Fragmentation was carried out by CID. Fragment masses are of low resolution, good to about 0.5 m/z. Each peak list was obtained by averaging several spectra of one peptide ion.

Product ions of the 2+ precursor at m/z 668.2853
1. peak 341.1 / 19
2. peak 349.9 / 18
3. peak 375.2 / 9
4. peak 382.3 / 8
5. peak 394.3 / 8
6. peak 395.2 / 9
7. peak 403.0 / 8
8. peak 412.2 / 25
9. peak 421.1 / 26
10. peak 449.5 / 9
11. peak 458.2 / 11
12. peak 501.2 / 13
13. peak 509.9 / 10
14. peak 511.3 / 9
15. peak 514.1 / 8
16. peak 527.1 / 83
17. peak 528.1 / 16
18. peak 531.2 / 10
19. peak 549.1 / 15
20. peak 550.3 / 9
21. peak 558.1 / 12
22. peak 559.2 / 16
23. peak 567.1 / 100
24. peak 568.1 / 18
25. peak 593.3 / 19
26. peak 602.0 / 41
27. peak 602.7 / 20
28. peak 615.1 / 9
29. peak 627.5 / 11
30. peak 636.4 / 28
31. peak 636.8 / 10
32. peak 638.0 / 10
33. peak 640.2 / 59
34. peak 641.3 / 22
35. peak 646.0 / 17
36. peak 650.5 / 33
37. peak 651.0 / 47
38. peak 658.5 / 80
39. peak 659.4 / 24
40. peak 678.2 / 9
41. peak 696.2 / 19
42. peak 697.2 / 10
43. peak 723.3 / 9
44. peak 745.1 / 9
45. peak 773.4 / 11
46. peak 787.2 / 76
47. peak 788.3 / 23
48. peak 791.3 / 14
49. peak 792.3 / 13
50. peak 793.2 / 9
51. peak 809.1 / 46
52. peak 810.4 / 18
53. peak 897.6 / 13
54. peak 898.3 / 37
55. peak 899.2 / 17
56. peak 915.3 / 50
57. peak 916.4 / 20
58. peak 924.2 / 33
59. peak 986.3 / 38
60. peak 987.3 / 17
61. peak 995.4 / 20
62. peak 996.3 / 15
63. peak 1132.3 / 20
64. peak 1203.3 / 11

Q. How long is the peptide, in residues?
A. Residues: 12.

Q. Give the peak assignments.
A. [(341.1, "y3 +HAN"), (412.2, "y4 +A"), (527.1, "y5 +D"), (640.2, "y6 +L"), (787.2, "y7 +M[+15.9949]"), (394.3, "y7^2"), (915.3, "y8 +Q"), (458.2, "y8^2"), (986.3, "y9 +A"), (349.9, "b3 +SDF"), (421.1, "b4 +A"), (549.1, "b5 +Q"), (696.2, "b6 +M[+15.9949]"), (924.2, "b8 +LD"), (995.4, "b9 +A"), (1132.3, "b10 +H"), (898.3, "y8-NH3"), (403.0, "b4-H2O"), (531.2, "b5-H2O"), (678.2, "b6-H2O"), (791.3, "b7-H2O"), (567.1, "y10^2 or b10^2"), (528.1, "y5 iso1"), (641.3, "y6 iso1"), (697.2, "b6 iso1"), (788.3, "y7 iso1"), (899.2, "y8-NH3 iso1"), (916.4, "y8 iso1"), (987.3, "y9 iso1"), (996.3, "b9 iso1")]

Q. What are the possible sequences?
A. SDFAQM[+15.9949]LDAHAN [0.99]